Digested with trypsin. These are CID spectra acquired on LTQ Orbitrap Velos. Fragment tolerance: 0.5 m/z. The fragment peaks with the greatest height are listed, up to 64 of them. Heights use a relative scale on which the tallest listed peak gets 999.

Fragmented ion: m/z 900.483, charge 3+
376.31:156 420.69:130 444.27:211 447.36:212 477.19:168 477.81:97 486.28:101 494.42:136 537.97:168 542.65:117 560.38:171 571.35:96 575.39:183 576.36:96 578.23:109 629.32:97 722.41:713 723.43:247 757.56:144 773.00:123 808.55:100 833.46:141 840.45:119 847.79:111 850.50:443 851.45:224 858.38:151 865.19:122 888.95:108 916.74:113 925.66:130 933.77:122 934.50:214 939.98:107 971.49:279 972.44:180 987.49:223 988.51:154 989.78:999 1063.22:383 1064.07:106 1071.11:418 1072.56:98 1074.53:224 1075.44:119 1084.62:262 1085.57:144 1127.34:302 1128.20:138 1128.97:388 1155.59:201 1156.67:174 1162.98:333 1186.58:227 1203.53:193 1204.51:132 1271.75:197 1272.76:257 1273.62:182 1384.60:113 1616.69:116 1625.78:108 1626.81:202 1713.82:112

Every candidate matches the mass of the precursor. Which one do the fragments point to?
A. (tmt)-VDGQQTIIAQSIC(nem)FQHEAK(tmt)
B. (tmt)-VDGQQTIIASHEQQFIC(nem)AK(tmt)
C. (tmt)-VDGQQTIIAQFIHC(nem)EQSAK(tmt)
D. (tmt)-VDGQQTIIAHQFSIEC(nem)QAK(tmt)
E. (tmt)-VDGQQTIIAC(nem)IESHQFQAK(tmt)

(tmt)-VDGQQTIIAC(nem)IESHQFQAK(tmt), candidate E. Matched b and y ions: 20 for A, 18 for B, 18 for C, 19 for D and 28 for E.

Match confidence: 99%
Assignments: 376.31: y1 | 447.36: y2 | 575.39: y3 | 722.41: y4 | 850.50: y5 | 987.49: y6 | 494.42: y6++ | 1074.53: y7 | 537.97: y7++ | 1203.53: y8 | 773.00: y10++ | 808.55: y11++ | 865.19: y12++ | 1128.97: y17++ | 444.27: b2 | 629.32: b4 | 858.38: b6 | 971.49: b7 | 1084.62: b8 | 1155.59: b9 | 578.23: b9++ | 1625.78: b12 | 925.66: b14++ | 989.78: b15++ | 1063.22: b16++ | 1127.34: b17++ | 1162.98: b18++ | 833.46: y5-NH3 | 840.45: b6-H2O | 1186.58: y8-NH3 or y18++ | 723.43: y4 M+1 | 851.45: y5 M+1 | 972.44: b7 M+1 | 988.51: y6 M+1 | 1075.44: y7 M+1 | 1085.57: b8 M+1 | 1156.67: b9 M+1 | 1204.51: y8 M+1